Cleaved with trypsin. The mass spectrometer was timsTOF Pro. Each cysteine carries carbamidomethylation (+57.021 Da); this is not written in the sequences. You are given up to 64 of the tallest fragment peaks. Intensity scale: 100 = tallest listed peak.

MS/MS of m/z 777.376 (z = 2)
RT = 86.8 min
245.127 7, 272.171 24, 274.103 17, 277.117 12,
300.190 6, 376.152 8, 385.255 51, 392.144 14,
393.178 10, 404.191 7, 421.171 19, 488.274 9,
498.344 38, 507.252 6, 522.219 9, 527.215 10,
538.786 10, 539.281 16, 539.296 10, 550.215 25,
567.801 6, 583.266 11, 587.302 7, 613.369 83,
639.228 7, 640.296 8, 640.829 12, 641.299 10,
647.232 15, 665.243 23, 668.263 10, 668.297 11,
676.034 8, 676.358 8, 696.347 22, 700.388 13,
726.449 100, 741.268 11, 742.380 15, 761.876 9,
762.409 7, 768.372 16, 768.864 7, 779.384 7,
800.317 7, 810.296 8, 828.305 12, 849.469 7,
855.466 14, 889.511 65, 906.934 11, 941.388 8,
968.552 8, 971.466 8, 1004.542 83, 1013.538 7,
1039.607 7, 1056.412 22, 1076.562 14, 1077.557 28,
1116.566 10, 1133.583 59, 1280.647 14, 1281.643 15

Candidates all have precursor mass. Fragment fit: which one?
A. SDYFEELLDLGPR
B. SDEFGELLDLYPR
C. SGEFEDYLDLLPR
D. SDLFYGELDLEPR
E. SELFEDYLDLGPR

C = SGEFEDYLDLLPR.

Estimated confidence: secure, 99%
Peak identities:
726.449  y6
1004.542  y8
613.369  y5
889.511  y7
1133.583  y9
385.255  y3
498.344  y4
550.215  b5
272.171  y2
665.243  b6
696.347  y11-H2O²⁺
1056.412  b9
421.171  b4
274.103  b3
768.372  precursor-H2O²⁺
1281.643  y10+i
647.232  b6-H2O
1280.647  y10
392.144  FED internal
640.829  y10²⁺
828.305  b7
277.117  EF internal
393.178  a4
1116.566  y9-NH3
522.219  a5
810.296  b7-H2O
941.388  b8
768.864  precursor-NH3²⁺